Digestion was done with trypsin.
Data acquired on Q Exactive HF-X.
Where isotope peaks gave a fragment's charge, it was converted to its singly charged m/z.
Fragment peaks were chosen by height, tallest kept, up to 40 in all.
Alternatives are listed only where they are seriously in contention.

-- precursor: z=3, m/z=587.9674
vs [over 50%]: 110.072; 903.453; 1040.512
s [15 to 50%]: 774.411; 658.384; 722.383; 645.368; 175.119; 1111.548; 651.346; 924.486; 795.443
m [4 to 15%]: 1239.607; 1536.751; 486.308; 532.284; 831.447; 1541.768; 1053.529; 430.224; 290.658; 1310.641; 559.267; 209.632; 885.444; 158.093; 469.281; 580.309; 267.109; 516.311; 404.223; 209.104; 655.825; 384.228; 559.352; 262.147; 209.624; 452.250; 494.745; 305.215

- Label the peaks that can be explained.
  y1 at 175.119, y3 at 404.223, y4 at 532.284, y5 at 645.368, y6 at 774.411, y7 at 903.453, y8 at 1040.512, y9 at 1111.548, y11 at 1239.607, y12 at 1310.641, y12++ at 655.825, b1 at 452.250, b3 at 580.309, b4 at 651.346, b5 at 722.383, b6++ at 430.224, b7++ at 494.745, b8++ at 559.267, y1-NH3 at 158.093, y7-H2O at 885.444, b3-CH4SO at 516.311, b5-CH4SO at 658.384, b6-CH4SO at 795.443, b7-CH4SO at 924.486, b8-CH4SO at 1053.529, internal AH at 209.104, internal HE at 267.109, imm H at 110.072, whole tag at 305.215

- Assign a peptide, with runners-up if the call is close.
  1. [+304.2071]-M[+15.9949]AGAAHEELQQTR (confidence 99%)

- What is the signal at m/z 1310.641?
  m/z 1310.641 corresponds to y12, i.e. the last 12 residues (AGAAHEELQQTR), charge 1+.

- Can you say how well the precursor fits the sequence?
  Against the calculated m/z of 587.9673, the error is +0.2 ppm.

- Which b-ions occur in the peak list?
  b1, b3, b4, b5, b6, b7 and b8.

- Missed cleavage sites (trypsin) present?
  None were missed.